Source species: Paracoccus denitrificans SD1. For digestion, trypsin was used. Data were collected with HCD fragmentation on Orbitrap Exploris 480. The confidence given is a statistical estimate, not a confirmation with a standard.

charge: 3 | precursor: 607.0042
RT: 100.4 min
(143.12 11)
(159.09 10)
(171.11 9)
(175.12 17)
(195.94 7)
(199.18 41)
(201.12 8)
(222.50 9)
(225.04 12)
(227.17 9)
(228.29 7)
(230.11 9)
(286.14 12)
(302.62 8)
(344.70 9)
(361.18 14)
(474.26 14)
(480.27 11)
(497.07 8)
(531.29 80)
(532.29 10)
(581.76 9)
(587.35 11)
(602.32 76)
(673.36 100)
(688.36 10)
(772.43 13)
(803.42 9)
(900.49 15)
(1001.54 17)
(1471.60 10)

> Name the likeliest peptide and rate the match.
ILSYDILTGAVAAGLADR - 99%

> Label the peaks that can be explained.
[(143.12, "internal-AV-CO"), (171.11, "internal-AV"), (175.12, "y1"), (199.18, "a2"), (201.12, "internal-LS"), (227.17, "b2"), (230.11, "internal-TGA"), (361.18, "y3"), (474.26, "y4"), (531.29, "y5"), (602.32, "y6"), (673.36, "y7"), (772.43, "y8"), (900.49, "y10"), (1001.54, "y11")]